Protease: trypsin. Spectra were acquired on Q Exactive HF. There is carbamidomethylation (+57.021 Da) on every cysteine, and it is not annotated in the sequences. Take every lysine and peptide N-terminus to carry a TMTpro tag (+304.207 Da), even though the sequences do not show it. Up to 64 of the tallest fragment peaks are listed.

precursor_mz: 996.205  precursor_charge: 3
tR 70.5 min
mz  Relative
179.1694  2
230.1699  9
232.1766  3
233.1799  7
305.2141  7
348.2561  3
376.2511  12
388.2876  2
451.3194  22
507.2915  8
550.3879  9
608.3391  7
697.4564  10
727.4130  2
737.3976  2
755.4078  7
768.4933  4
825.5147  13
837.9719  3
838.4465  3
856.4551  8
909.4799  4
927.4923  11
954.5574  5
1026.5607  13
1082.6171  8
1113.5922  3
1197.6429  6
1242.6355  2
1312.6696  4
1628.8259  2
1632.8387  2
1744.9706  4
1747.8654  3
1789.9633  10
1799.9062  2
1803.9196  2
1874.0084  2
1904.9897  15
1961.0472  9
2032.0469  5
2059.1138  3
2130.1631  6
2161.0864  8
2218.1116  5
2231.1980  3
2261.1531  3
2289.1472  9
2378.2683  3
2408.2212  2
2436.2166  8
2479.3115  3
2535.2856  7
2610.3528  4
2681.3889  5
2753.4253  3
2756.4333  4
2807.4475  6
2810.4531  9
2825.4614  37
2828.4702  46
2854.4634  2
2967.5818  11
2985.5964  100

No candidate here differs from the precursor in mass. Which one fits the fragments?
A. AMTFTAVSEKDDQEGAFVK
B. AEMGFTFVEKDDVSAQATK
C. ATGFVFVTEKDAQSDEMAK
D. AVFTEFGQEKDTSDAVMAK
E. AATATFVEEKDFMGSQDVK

A, peptide AMTFTAVSEKDDQEGAFVK. For the b and y ions, the match counts are 24 for A, 2 for B, 3 for C, 2 for D and 3 for E.

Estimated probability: 0.99
What each peak is: 451.3194 y1; 1904.9897 b12; 825.5147 y5; 1026.5607 b7; 376.2511 b1; 927.4923 b6; 697.4564 y3; 1789.9633 b11; 550.3879 y2; 1961.0472 y12; 1082.6171 y7; 507.2915 b2; 856.4551 b5; 608.3391 b3; 755.4078 b4; 305.2141 tag ion; 1197.6429 y8; 954.5574 y6; 909.4799 b6-18; 1744.9706 y10; 1312.6696 y9; 768.4933 y4; 1113.5922 b8; 348.2561 a1; 837.9719 b10^2; 838.4465 b5-18; 1242.6355 b9; 727.4130 a4; 1874.0084 y11; 737.3976 b4-18